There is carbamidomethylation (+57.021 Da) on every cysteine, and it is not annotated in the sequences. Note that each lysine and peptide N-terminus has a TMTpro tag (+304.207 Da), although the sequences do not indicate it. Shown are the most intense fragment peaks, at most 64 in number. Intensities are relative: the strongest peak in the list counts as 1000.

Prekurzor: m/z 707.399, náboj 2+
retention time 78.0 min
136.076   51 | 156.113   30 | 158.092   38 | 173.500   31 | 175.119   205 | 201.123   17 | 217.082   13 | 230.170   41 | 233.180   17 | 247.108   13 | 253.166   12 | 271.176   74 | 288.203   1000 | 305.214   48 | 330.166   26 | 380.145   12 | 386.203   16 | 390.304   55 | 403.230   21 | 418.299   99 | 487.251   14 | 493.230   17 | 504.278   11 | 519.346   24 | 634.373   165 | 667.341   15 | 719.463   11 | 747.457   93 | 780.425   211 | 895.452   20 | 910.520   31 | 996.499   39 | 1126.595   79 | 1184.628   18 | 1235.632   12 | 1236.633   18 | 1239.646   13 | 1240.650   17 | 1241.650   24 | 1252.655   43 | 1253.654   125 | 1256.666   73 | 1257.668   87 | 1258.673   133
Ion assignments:
y1	175.12
y2	288.20
y3	403.23
y4	504.28
y5	667.34
y6	780.43
y7	895.45
y8	996.50
b1	418.30
b2	519.35
b3	634.37
b4	747.46
b5	910.52
b7	1126.60
y1-NH3	158.09
y2-NH3	271.18
y3-NH3	386.20
y4-NH3	487.25
a1	390.30
a4	719.46
internal TD	217.08
internal TDL	330.17
internal YTD	380.15
internal TDLY	493.23
imm. Y	136.08
tag ion	305.21
Assignment: ITDLYTDLR (prob. 99%)
PTMs: only the fixed ones
Theoretical neutral mass: 1412.7836 Da
Source protein: Spectrin beta chain (Sptbn1, A6JQC5)
Protein's organism: Rattus norvegicus
Order taken from the database: none

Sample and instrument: Species sampled: Rattus norvegicus. Sample details: material: whole brain. The digest was prepared with trypsin. Which instrument and fragmentation? Orbitrap Fusion and HCD.